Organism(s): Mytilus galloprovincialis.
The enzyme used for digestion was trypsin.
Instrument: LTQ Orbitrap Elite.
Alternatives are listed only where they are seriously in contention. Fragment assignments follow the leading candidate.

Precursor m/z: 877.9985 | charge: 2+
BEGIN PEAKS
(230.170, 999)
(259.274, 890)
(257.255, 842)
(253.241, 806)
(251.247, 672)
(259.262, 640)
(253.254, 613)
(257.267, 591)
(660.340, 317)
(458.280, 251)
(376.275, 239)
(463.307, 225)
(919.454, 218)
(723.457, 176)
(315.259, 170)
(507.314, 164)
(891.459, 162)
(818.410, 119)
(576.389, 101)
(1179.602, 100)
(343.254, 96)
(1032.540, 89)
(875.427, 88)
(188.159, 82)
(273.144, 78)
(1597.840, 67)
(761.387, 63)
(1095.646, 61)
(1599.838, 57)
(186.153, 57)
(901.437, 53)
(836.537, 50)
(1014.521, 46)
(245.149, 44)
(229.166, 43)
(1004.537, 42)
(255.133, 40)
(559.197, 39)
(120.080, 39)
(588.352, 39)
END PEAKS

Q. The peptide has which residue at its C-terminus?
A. K (lysine).

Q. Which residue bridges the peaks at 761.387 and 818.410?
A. Spacing 57.023 -> glycine (G), residue mass 57.021.

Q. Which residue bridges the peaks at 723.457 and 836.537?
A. Delta = 113.080; match: leucine or isoleucine (L/I) (residue mass 113.084).

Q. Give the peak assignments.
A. cleaved tag = 230.170 | b4 = 660.340 | b2 = 458.280 | y1 = 376.275 | y2 = 463.307 | b7 = 919.454 | y4 = 723.457 | a1 = 315.259 | a7 = 891.459 | b6 = 818.410 | y3 = 576.389 | b9 = 1179.602 | b1 = 343.254 | b8 = 1032.540 | b5 = 761.387 | b7-H2O = 901.437 | y5 = 836.537 | b8-H2O = 1014.521 | a8 = 1004.537 | Imm-F = 120.080

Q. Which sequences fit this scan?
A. [+229.1629]-IDSDTGTIFLSK[+229.1629] (high, 99%)